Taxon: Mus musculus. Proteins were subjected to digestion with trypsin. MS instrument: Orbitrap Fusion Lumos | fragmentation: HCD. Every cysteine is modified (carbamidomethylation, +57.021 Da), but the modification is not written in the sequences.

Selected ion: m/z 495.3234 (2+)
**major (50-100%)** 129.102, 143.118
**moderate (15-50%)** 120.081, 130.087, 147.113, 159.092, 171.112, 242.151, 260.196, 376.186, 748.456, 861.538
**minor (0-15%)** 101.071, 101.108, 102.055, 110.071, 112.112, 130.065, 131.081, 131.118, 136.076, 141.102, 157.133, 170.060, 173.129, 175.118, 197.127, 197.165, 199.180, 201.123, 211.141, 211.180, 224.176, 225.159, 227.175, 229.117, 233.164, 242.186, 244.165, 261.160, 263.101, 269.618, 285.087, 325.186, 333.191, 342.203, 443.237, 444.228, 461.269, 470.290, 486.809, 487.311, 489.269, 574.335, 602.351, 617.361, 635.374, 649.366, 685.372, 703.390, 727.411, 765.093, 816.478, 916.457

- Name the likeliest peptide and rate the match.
    KLLDFILK 95%
  KLLDFLIK 5%

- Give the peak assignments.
  147.11 (y1+), 260.20 (y2+), 635.37 (y5+), 748.46 (y6+), 861.54 (y7+), 242.19 (b2+), 470.29 (b4+), 617.36 (b5+), 129.10 (y1-H2O+), 130.09 (y1-NH3+), 224.18 (b2-H2O+), 225.16 (b2-NH3+), 101.11 (a1+), 486.81 (precursor-NH3++), 342.20 (int(LLD)), 376.19 (int(LDF)), 489.27 (int(LLDF)), 120.08 (immonium F), 487.31 (precursor-NH3++ M+1)